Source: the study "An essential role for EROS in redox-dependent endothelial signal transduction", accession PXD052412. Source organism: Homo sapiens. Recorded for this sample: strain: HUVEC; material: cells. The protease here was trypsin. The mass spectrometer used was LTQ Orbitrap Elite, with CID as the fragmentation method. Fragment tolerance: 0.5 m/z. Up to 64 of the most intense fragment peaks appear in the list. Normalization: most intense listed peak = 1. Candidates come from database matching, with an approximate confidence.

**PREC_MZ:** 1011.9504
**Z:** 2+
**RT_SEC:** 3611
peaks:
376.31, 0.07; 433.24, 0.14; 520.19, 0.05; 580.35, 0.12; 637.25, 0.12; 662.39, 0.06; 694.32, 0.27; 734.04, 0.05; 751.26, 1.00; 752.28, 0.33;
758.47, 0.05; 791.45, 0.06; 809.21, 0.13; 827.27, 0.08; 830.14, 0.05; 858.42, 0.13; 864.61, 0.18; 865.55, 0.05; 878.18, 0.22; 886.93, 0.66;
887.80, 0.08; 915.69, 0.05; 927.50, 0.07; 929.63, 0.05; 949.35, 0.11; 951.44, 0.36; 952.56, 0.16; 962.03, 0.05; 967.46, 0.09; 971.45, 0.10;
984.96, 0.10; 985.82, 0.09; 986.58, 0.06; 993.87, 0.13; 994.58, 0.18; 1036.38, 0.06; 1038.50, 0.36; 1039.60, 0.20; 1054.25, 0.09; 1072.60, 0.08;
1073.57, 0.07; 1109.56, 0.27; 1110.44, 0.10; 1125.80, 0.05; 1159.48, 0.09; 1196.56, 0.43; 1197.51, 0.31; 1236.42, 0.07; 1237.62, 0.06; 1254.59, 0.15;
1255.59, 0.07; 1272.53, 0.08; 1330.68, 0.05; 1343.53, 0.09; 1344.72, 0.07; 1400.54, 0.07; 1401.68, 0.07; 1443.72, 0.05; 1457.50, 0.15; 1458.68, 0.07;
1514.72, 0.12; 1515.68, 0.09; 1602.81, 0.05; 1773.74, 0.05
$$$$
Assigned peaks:
520.19,y12++
1254.59,y15 +TGG
376.31,b3 +MED
927.50,b10
827.27,y10-H2O
694.32,b7-H2O
751.26,b8-H2O
752.28,b8-H2O isotope
1255.59,y15 isotope
Leading candidate: MEDPAAPGTGGPPANGNGNGGGK (60%)
Measured neutral mass: 2021.886 Da